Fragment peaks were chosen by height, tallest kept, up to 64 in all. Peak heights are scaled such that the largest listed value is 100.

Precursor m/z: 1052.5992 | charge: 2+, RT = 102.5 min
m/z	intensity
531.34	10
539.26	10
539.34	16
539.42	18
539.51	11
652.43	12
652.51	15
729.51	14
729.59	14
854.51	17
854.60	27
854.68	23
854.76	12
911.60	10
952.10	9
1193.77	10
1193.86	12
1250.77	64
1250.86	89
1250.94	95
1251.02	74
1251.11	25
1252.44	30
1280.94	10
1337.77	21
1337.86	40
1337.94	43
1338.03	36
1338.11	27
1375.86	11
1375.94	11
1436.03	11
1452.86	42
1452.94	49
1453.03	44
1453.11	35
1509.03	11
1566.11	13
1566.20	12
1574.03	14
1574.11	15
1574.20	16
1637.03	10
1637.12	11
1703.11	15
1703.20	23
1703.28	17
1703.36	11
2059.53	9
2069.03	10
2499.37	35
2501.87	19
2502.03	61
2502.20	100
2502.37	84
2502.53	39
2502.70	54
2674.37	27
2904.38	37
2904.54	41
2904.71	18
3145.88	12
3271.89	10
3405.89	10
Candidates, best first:
- GLILAAIDSPDPVIVVE(+57.02)PTK, 15%
- GLILAAIDSPDPVIVVEPTK(+57.02), 15%
Observed mass: 2103.184 Da
Annotation for the leading candidate:
* 1250.94 = y11
* 1452.94 = y13
* 1337.94 = y12
* 854.60 = b9
* 539.42 = b6
* 1574.20 = b16
* 652.51 = b7
* 729.51 = y6
* 1566.11 = y14
* 1637.12 = y15
* 1436.03 = y13-NH3
* 1375.86 = b14
* 531.34 = y4

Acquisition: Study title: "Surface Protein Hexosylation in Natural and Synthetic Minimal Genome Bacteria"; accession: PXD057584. The study's record names Mycoplasmoides genitalium G37 and Mycoplasma mycoides subsp. capri str. GM12. Experimental condition: strain: JCVI-Syn3A; material: membrane-enriched cell fraction; genotype: synthetic minimal genome; medium: SP4 medium with 3 mg/mL maltose; time: stationary phase; extract: trypsin/Lys-C digest, C18 cleanup. The protease here was trypsin. Which instrument? LTQ Orbitrap Velos Pro. Fragments were measured at unit resolution, so match them within 0.5 m/z.